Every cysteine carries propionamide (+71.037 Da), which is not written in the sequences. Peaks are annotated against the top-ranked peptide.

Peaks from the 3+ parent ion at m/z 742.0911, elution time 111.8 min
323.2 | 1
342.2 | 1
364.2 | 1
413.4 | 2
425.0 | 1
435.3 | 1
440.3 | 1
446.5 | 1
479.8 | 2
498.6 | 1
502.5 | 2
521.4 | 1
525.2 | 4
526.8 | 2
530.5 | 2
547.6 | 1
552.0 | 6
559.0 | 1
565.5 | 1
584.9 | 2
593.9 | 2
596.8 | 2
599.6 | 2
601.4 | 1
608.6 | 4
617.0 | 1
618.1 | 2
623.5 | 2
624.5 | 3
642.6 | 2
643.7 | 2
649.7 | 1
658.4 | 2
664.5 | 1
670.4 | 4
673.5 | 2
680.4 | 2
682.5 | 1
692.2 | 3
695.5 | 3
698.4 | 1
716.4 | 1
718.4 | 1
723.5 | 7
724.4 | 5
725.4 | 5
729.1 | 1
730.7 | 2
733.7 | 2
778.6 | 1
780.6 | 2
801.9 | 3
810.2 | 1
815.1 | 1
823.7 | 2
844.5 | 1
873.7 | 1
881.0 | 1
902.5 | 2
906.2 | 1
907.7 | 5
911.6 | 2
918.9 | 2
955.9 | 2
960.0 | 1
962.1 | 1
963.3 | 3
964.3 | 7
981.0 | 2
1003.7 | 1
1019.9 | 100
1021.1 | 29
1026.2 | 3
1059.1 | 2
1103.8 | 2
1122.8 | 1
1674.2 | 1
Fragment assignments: b9++ at 502.5, b10++ +V at 552.0, b11++ +L at 608.6, b14++ +EQE at 801.9, b17++ +PII at 963.3, b18++ +L at 1019.9, b18+++ at 680.4
Best match: KHVPEEVLAVLEQEPIILPA, 0.80; else anything else, 0.20
Precursor neutral mass: 2223.251 Da

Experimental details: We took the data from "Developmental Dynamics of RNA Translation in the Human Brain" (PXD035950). The sample was obtained from Homo sapiens. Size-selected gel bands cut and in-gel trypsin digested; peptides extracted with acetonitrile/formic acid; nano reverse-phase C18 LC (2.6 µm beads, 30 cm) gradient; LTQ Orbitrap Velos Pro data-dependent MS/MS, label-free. Recorded for this sample: material: neurons. The sample was digested using trypsin. Spectra from LTQ Orbitrap Velos, fragmentation method CID. Fragments were measured at unit resolution, so match them within 0.5 m/z.